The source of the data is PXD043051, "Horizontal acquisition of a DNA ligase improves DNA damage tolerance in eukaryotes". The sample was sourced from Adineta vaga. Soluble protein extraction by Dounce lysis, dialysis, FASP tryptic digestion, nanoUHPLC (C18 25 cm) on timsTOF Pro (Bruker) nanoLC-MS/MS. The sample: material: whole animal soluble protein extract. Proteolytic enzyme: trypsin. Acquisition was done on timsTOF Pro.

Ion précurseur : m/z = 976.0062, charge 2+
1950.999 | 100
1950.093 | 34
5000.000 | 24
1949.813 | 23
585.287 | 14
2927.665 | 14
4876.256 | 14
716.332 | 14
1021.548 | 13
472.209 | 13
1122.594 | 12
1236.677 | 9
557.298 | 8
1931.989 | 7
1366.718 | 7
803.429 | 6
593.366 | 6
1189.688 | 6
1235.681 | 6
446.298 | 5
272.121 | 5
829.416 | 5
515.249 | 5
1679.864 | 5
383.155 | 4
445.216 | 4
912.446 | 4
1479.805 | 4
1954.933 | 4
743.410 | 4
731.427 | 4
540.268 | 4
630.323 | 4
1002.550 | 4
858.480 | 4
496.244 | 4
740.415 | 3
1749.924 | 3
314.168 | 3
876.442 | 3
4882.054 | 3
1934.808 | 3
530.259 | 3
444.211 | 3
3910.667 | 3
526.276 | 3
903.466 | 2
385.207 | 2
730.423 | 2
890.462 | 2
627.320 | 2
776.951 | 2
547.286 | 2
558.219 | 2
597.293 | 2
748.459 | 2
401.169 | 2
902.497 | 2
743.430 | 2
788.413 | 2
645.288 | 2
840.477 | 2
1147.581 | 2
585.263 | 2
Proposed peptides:
- AEAAELMITYQHFLVSK (0.98)
Chemical formula: C89H139N21O26S | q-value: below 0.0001 | Order not fixed by the main ion series: A1-A3, A4-E5, L14-K17
Identified fragments:
446.298 y4+
593.366 y5+
730.423 y6+
858.480 y7+
1021.548 y8+
1122.594 y9+
1235.681 y10+
1366.718 y11+
1479.805 y12+
740.415 y12++
1679.864 y14+
272.121 b3+
472.209 b5+
585.287 b6+
716.332 b7+
829.416 b8+
840.477 y7-H2O+
912.446 b9-H2O+
444.211 a5+
557.298 a6+
1950.999 precursor+
385.207 internal-AAEL
401.169 internal-EAAE
526.276 internal-QHFL
1236.677 y10+ 13C